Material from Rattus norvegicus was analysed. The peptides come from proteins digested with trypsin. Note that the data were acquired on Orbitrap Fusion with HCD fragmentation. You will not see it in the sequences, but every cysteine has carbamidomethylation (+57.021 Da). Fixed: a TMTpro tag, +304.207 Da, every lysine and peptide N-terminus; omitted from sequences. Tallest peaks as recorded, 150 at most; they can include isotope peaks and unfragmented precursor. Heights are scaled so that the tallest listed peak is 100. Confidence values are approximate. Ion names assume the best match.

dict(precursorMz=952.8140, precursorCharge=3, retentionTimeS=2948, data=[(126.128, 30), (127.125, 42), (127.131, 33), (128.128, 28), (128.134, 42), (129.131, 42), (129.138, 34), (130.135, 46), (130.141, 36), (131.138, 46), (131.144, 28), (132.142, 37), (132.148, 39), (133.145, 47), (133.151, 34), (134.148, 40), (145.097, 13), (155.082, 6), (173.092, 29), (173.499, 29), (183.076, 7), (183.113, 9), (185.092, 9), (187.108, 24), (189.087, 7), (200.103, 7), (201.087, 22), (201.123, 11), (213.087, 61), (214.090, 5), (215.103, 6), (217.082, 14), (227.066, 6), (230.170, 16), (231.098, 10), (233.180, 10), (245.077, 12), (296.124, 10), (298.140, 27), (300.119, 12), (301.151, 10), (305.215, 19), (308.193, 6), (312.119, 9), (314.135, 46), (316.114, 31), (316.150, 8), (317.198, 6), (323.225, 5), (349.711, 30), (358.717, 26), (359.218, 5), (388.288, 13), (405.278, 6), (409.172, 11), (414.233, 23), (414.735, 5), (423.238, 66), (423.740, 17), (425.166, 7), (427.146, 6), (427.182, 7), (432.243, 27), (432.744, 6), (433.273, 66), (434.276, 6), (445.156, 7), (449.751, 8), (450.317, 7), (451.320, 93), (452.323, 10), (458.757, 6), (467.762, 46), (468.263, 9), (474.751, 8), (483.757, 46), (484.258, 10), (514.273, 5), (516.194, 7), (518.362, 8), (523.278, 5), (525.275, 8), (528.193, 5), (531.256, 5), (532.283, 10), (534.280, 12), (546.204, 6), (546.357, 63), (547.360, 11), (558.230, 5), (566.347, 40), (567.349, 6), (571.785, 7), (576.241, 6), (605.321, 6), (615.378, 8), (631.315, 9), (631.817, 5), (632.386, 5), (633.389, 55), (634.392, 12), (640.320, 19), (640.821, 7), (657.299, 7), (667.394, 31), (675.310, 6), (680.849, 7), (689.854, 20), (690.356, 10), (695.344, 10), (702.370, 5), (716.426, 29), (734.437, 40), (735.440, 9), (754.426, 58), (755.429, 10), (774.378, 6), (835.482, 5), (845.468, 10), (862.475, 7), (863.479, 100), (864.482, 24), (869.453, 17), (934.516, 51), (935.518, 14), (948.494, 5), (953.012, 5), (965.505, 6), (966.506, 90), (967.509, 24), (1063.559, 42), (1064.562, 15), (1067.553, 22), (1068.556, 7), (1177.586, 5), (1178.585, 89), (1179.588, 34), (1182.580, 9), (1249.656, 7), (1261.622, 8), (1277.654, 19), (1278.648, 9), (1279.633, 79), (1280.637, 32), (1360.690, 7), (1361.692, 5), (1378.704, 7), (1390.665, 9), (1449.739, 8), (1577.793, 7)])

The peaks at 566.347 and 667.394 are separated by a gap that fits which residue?
With a residue mass of 101.048, threonine (T) matches the gap of 101.047.

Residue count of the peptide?
Number of residues: 21.

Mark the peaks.
y1 +K (451.320), y2 +D (566.347), y3 +T (667.394), y4 +S (754.426), y5 +D (869.453), y6 +P (966.506), y6++ (483.757), y7 +T (1067.553), y7++ (534.280), y8 +D (1182.580), y9 +P (1279.633), y9++ (640.320), b1 +Q (433.273), b2 +L (546.357), b3 +S (633.389), b4 +T (734.437), b5 +E (863.479), b6 +A (934.516), b7 +E (1063.559), b8 +D (1178.585), b9 +V (1277.654), b10 +T (1378.704), b11 +A (1449.739), b12 +Q (1577.793), y6-H2O (948.494), y6-H2O++ (474.751), y7-H2O++ (525.275), y9-H2O (1261.622), y9-H2O++ (631.315), y10-NH3 (1390.665), y10-H2O++ (695.344), b3-H2O (615.378), b4-H2O (716.426), b5-H2O (845.468), b10-H2O (1360.690), a1 (405.278), a2 (518.362), a5 (835.482), a9 (1249.656), int TA-CO (145.097), int TA-H2O (155.082), int TA (173.092), int EA-H2O (183.076), int LS-H2O (183.113), int PD-CO (185.092), int DV-CO (187.108), int ST (189.087), int AQ (200.103), int EA (201.087), int LS (201.123), int PD (213.087), int DV (215.103), int DT (217.082), int ED-H2O (227.066), int TE (231.098), int ED (245.077), int PDT-H2O (296.124), int DVT-H2O (298.140), int PDS (300.119), int TAQ (301.151), int PDT (314.135), int AED (316.114), int DVT (316.150), int EAED (445.156), int PDSTD (516.194), intact tag (305.215), reporter ion (126.128), reporter ion (127.125), reporter ion (127.131), reporter ion (128.128), reporter ion (128.134), reporter ion (129.131), reporter ion (129.138), reporter ion (130.135), reporter ion (130.141), reporter ion (131.138), reporter ion (131.144), reporter ion (132.142), reporter ion (132.148), reporter ion (133.145), reporter ion (133.151), reporter ion (134.148), int PD 13C (214.090), b1 13C (434.276), y1 13C (452.323), y6++ 13C (484.258), b2 13C (547.360), y2 13C (567.349), y9-H2O++ 13C (631.817), b3 13C (634.392), y9++ 13C (640.821), b4 13C (735.440), y4 13C (755.429), b5 13C (864.482), b6 13C (935.518), y6 13C (967.509), b7 13C (1064.562), y7 13C (1068.556), b8 13C (1179.588), b9 13C (1278.648), y9 13C (1280.637), b10-H2O 13C (1361.692)

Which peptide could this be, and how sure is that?
QLSTEAEDVTAQPDTPDSTDK
Estimated probability: 0.99

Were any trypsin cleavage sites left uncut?
Missed sites: 0.